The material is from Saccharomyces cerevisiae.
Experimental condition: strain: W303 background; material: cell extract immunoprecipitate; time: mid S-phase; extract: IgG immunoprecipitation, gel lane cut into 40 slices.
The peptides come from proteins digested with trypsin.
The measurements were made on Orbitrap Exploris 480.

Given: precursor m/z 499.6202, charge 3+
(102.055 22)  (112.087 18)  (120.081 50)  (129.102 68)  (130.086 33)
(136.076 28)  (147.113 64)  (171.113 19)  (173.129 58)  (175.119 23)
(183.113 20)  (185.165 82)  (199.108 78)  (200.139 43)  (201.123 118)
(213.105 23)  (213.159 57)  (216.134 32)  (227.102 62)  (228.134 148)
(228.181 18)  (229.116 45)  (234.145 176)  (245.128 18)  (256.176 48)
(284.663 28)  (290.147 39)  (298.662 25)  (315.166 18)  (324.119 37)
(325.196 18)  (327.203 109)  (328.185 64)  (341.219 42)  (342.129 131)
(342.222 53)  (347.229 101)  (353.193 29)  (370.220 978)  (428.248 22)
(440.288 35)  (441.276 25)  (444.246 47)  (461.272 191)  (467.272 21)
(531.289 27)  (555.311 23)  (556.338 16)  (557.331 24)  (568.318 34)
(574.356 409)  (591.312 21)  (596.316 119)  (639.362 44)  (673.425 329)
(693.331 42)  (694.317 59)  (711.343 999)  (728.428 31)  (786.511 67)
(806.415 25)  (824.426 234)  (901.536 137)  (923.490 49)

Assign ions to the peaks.
- immonium E, 102.055
- immonium R-NH3, 112.087
- b2-NH3++, 120.081
- y1-H2O, 129.102
- y1-NH3, 130.086
- y1, 147.113
- internal LS-CO, 173.129
- internal LS-H2O, 183.113
- internal IV-CO, 185.165
- internal PE-CO, 199.108
- internal LN-CO, 200.139
- internal LS, 201.123
- internal IV, 213.159
- y2-H2O, 216.134
- internal PE, 227.102
- internal LN, 228.134
- a2, 228.181
- internal DI, 229.116
- y2, 234.145
- b2, 256.176
- b5-NH3++, 290.147
- b5++, 298.662
- internal NLS, 315.166
- internal PED-H2O, 324.119
- internal VLN, 327.203
- internal DIV, 328.185
- internal LNL, 341.219
- internal PED, 342.129
- a3, 342.222
- y3, 347.229
- b3-NH3, 353.193
- b3, 370.220
- internal LNLS, 428.248
- internal IVLN, 440.288
- y4-NH3, 444.246
- y4, 461.272
- b4, 467.272
- y10-H2O++, 555.311
- y5-NH3, 557.331
- a5, 568.318
- y5, 574.356
- b5, 596.316
- y6, 673.425
- b6-H2O, 693.331
- b6-NH3, 694.317
- b6, 711.343
- y7, 786.511
- b7-H2O, 806.415
- b7, 824.426
- y8, 901.536
- b8, 923.490

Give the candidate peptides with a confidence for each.
1) RVNPEDIVLNLSK (prob. 0.99)